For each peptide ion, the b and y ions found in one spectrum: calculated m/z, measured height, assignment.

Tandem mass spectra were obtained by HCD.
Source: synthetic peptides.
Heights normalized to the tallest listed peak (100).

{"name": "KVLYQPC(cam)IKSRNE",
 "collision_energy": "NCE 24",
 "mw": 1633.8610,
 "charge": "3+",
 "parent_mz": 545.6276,
 "ions": [[148.060,1.4,"y1+"],[228.171,9.3,"b2+"],[317.169,1.2,"y5++"],[341.255,3.7,"b3+"],[502.253,16.1,"y8++"],[504.318,1.2,"b4+"],[505.237,4.8,"y4+"],[566.282,6.0,"y9++"],[632.377,3.7,"b5+"],[633.331,5.2,"y5+"],[647.814,22.0,"y10++"],[704.356,100.0,"y11++"],[746.416,1.8,"y6+"],[753.890,65.4,"y12++"],[889.460,0.9,"b7+"],[1002.544,1.3,"b8+"],[1003.499,8.0,"y8+"]]}

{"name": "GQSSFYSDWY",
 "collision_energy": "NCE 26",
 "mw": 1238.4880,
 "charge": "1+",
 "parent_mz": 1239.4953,
 "ions": [[186.087,9.2,"b2+"],[273.119,11.6,"b3+"],[360.151,8.5,"b4+"],[368.160,25.6,"y2+"],[483.187,10.2,"y3+"],[507.220,27.1,"b5+"],[570.219,15.4,"y4+"],[670.283,61.9,"b6+"],[733.283,65.2,"y5+"],[757.315,30.6,"b7+"],[872.342,91.8,"b8+"],[880.351,31.2,"y6+"],[967.383,9.2,"y7+"],[1054.415,13.2,"y8+"],[1058.421,100.0,"b9+"]]}

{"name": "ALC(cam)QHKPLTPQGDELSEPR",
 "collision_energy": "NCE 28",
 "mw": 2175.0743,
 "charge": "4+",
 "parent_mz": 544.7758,
 "ions": [[175.119,3.9,"y1+"],[185.128,7.5,"b2+"],[244.627,5.0,"y4++"],[272.172,38.7,"y2+"],[301.169,6.9,"y5++"],[401.214,11.1,"y3+"],[425.561,3.9,"b11+++"],[444.568,3.0,"b12+++"],[482.910,5.3,"b13+++"],[488.246,100.0,"y4+"],[525.282,14.6,"b9++"],[525.924,3.9,"b14+++"],[573.808,3.3,"b10++"],[601.330,30.6,"y5+"],[610.277,4.1,"b5+"],[637.837,10.3,"b11++"],[666.348,7.8,"b12++"],[723.862,30.1,"b13++"],[730.373,12.5,"y6+"],[788.383,45.5,"b14++"],[844.925,4.5,"b15++"],[902.421,5.4,"y8+"],[1049.556,3.2,"b9+"]]}

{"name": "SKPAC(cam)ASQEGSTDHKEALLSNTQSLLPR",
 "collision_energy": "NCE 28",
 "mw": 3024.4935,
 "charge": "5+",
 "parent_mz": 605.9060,
 "ions": [[157.097,1.8,"b3++"],[175.119,12.9,"y1+"],[216.134,31.1,"b2+"],[249.674,1.9,"y4++"],[272.172,31.9,"y2+"],[272.631,2.8,"b5++"],[308.150,3.9,"b6++"],[351.666,5.5,"b7++"],[357.219,2.0,"y6++"],[384.224,2.7,"b4+"],[385.256,30.7,"y3+"],[407.743,1.9,"y7++"],[415.695,2.5,"b8++"],[480.216,2.9,"b9++"],[498.340,30.1,"y4+"],[544.255,5.9,"b5+"],[552.243,1.7,"b11++"],[585.372,100.0,"y5+"],[615.292,8.5,"b6+"],[700.000,5.1,"b20+++"],[702.324,7.1,"b7+"],[713.430,15.8,"y6+"],[738.015,3.0,"b21+++"],[771.697,3.6,"b22+++"],[830.383,3.8,"b8+"],[911.495,2.7,"y16++"],[949.439,2.9,"b18++"],[1005.981,2.6,"b19++"],[1015.553,3.2,"y9+"]]}

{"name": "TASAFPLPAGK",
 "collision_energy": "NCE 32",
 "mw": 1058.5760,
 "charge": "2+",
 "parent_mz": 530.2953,
 "ions": [[147.113,24.1,"y1+"],[173.092,46.9,"b2+"],[204.134,8.8,"y2+"],[260.124,11.5,"b3+"],[275.171,5.0,"y3+"],[365.218,12.6,"y7++"],[372.224,88.5,"y4+"],[485.308,7.1,"y5+"],[582.361,100.0,"y6+"],[729.429,37.1,"y7+"],[800.466,14.5,"y8+"],[887.499,48.4,"y9+"]]}

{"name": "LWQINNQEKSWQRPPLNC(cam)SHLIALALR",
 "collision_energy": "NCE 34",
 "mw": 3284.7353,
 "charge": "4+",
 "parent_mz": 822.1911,
 "ions": [[175.119,44.2,"y1+"],[300.171,100.0,"b2+"],[359.240,10.6,"y3+"],[428.229,63.0,"b3+"],[453.798,14.3,"y8++"],[472.324,8.2,"y4+"],[543.361,50.6,"y5+"],[634.351,8.0,"y11++"],[655.356,6.0,"b5+"],[656.445,93.6,"y6+"],[711.390,13.4,"y18+++"],[754.088,7.7,"y19+++"],[769.529,59.2,"y7+"],[778.386,7.3,"b12++"],[787.945,49.2,"y14++"],[797.102,8.5,"y20+++"],[839.745,10.7,"b20+++"],[856.437,8.1,"b13++"],[865.996,20.2,"y15++"],[877.440,13.3,"b21+++"],[877.803,25.3,"y22+++"],[906.588,16.9,"y8+"],[915.817,58.6,"y23+++"],[930.025,17.7,"y16++"],[953.512,60.7,"y24+++"],[996.198,40.9,"y25+++"],[1023.065,26.4,"y17++"],[1026.500,8.3,"b8+"],[1066.581,61.8,"y18++"],[1130.628,25.0,"y19++"],[1153.651,9.6,"y10+"],[1190.584,9.7,"b19++"],[1195.150,27.7,"y20++"],[1574.884,9.3,"y14+"]]}

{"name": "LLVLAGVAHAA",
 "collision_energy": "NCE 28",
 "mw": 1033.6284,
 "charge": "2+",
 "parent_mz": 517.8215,
 "ions": [[161.092,0.8,"y2+"],[227.175,100.0,"b2+"],[298.151,14.2,"y3+"],[298.661,0.4,"y7++"],[326.244,49.1,"b3+"],[355.203,2.8,"y8++"],[369.188,11.2,"y4+"],[404.737,7.7,"y9++"],[437.779,0.4,"b9++"],[439.328,6.7,"b4+"],[461.279,1.0,"y10++"],[468.257,4.2,"y5+"],[473.298,0.3,"b10++"],[510.365,5.4,"b5+"],[525.278,45.2,"y6+"],[567.386,1.3,"b6+"],[596.315,59.5,"y7+"],[666.455,0.6,"b7+"],[709.399,54.0,"y8+"],[737.492,0.3,"b8+"],[808.468,51.1,"y9+"],[874.551,0.4,"b9+"],[921.552,3.6,"y10+"]]}

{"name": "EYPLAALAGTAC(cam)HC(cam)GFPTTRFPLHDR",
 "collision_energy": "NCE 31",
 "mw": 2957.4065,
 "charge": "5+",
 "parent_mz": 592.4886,
 "ions": [[175.119,28.4,"y1+"],[290.146,3.7,"y2+"],[293.113,10.6,"b2+"],[413.891,13.4,"y10+++"],[540.289,5.1,"y4+"],[571.807,5.4,"y9++"],[574.287,10.5,"b5+"],[580.951,12.8,"y14+++"],[620.333,65.6,"y10++"],[634.295,13.9,"y15+++"],[645.324,16.3,"b6+"],[657.974,20.2,"y16+++"],[691.656,16.4,"y17+++"],[693.867,6.0,"y11++"],[710.663,100.0,"y18+++"],[722.378,22.5,"y12++"],[734.342,94.5,"y19+++"],[772.037,10.7,"y20+++"],[795.716,12.2,"y21+++"],[802.394,25.1,"y13++"],[819.395,24.8,"y22+++"],[870.923,14.9,"y14++"],[950.938,10.1,"y15++"],[986.457,5.7,"y16++"],[1065.491,9.3,"y18++"],[1101.010,5.6,"y19++"]]}

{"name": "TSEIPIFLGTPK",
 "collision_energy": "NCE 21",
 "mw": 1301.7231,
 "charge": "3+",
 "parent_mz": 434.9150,
 "ions": [[189.087,14.0,"b2+"],[244.166,10.6,"y2+"],[258.163,3.9,"y5++"],[318.130,21.6,"b3+"],[331.697,8.7,"y6++"],[402.235,11.6,"y4+"],[431.214,67.5,"b4+"],[515.319,11.6,"y5+"],[528.266,100.0,"b5+"],[641.350,63.0,"b6+"],[662.387,18.0,"y6+"],[788.419,36.8,"b7+"]]}

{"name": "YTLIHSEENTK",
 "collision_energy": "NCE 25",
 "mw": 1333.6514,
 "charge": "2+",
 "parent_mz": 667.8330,
 "ions": [[147.113,5.8,"y1+"],[248.160,6.3,"y2+"],[265.118,16.3,"b2+"],[362.203,5.5,"y3+"],[378.202,24.3,"b3+"],[422.693,20.6,"y7++"],[479.235,19.0,"y8++"],[535.777,49.7,"y9++"],[544.256,1.0,"b9++"],[586.301,26.2,"y10++"],[594.780,0.8,"b10++"],[620.289,7.2,"y5+"],[628.345,19.0,"b5+"],[707.321,46.7,"y6+"],[715.377,3.3,"b6+"],[844.380,100.0,"y7+"],[957.464,31.3,"y8+"],[973.463,4.8,"b8+"],[1070.548,17.6,"y9+"],[1087.505,6.3,"b9+"],[1171.595,1.9,"y10+"],[1188.553,5.6,"b10+"]]}

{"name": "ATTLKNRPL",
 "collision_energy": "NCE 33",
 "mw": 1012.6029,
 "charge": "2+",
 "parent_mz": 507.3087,
 "ions": [[173.092,15.8,"b2+"],[229.155,12.3,"y2+"],[274.140,7.1,"b3+"],[314.200,11.3,"y5++"],[370.742,15.0,"y6++"],[385.256,7.9,"y3+"],[387.224,2.1,"b4+"],[393.235,4.1,"b7++"],[421.266,38.7,"y7++"],[441.761,2.5,"b8++"],[471.790,27.5,"y8++"],[499.299,52.4,"y4+"],[515.319,1.5,"b5+"],[627.394,100.0,"y5+"],[629.362,2.1,"b6+"],[740.478,51.7,"y6+"],[785.463,2.8,"b7+"],[841.525,52.1,"y7+"],[942.573,3.0,"y8+"]]}

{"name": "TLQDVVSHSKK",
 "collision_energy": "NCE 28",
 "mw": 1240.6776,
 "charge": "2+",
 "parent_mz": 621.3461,
 "ions": [[147.113,16.7,"y1+"],[215.139,41.0,"b2+"],[275.208,5.6,"y2+"],[343.198,12.3,"b3+"],[343.203,12.3,"y6++"],[362.240,14.6,"y3+"],[450.251,1.7,"y8++"],[458.225,19.0,"b4+"],[499.299,11.6,"y4+"],[514.280,78.1,"y9++"],[548.293,2.2,"b10++"],[557.293,15.0,"b5+"],[570.822,25.8,"y10++"],[586.331,43.6,"y5+"],[656.361,4.2,"b6+"],[685.399,57.3,"y6+"],[784.468,34.4,"y7+"],[880.452,3.9,"b8+"],[899.495,89.4,"y8+"],[967.484,4.9,"b9+"],[1027.553,100.0,"y9+"],[1095.579,15.6,"b10+"],[1140.637,2.3,"y10+"]]}

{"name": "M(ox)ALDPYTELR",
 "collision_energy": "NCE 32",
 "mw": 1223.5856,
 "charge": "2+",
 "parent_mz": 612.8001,
 "ions": [[175.119,6.2,"y1+"],[219.080,35.1,"b2+"],[288.203,7.9,"y2+"],[332.164,24.2,"b3+"],[389.708,9.0,"y6++"],[417.246,2.3,"y3+"],[447.191,13.4,"b4+"],[518.293,5.7,"y4+"],[681.357,5.5,"y5+"],[778.409,100.0,"y6+"],[893.436,32.7,"y7+"],[1006.520,19.2,"y8+"],[1077.557,5.6,"y9+"]]}

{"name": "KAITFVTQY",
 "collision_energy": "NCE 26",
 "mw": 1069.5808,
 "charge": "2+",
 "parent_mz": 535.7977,
 "ions": [[182.081,69.7,"y1+"],[200.139,2.0,"b2+"],[310.140,24.3,"y2+"],[313.223,17.7,"b3+"],[330.708,5.8,"b6++"],[381.231,15.6,"b7++"],[411.187,25.0,"y3+"],[414.271,11.3,"b4+"],[445.261,3.9,"b8++"],[510.256,5.6,"y4+"],[561.340,34.0,"b5+"],[657.324,3.7,"y5+"],[660.408,100.0,"b6+"],[758.372,4.2,"y6+"],[761.456,45.9,"b7+"],[889.514,68.8,"b8+"]]}